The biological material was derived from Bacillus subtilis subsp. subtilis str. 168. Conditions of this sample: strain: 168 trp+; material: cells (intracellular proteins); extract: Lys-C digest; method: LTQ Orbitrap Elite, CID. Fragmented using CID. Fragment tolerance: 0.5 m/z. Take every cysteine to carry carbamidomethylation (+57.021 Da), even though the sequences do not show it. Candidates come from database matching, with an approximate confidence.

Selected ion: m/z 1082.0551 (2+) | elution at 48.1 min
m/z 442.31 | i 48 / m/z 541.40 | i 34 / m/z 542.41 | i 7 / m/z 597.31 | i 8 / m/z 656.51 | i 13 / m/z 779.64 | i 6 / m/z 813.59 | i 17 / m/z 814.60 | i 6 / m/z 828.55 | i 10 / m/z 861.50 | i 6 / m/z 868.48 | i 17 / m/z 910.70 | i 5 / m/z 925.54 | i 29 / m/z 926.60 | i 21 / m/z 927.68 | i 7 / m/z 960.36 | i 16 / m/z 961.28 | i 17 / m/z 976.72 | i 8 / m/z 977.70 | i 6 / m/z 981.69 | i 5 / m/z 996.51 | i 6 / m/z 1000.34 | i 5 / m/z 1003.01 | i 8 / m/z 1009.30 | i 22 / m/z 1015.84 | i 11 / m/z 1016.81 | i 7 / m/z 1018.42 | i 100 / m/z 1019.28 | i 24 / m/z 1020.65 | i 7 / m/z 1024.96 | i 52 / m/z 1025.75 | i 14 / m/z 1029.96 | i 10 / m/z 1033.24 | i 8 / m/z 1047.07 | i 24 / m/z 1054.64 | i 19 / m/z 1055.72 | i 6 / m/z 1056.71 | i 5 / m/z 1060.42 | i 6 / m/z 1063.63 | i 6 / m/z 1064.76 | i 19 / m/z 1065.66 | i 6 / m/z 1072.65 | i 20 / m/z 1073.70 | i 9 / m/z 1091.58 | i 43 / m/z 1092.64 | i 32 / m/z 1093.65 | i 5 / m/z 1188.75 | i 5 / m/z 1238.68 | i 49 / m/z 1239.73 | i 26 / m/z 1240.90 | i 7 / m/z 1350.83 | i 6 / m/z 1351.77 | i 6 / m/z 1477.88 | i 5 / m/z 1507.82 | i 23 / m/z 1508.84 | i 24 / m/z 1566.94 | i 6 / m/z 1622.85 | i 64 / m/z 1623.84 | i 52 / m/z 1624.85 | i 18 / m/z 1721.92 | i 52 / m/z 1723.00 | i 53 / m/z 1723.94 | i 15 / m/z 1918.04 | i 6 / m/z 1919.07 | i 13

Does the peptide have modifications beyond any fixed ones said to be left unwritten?
Nope.

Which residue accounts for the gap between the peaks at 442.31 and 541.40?
That is a gap of 99.09, so it matches valine (V) (residue mass 99.07).

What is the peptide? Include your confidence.
VRDLLSEYDFPGDDVPVVK (prob. 99%)

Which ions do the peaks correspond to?
y4	442.31
y5	541.40
y5 M+1	542.41
b5	597.31
y6	656.51
b7	813.59
b7 M+1	814.60
y8	828.55
b15^2	861.50
y9	925.54
y9 M+1	926.60
b8	976.72
b8 M+1	977.70
b18^2	1009.30
y10-H2O	1054.64
y10-H2O M+1	1055.72
a9	1063.63
y10	1072.65
y10 M+1	1073.70
b9	1091.58
b9 M+1	1092.64
b10	1238.68
b10 M+1	1239.73
y12	1350.83
y12 M+1	1351.77
b13	1507.82
b13 M+1	1508.84
y14	1566.94
b14	1622.85
b14 M+1	1623.84
b15	1721.92
b15 M+1	1723.00
b17	1918.04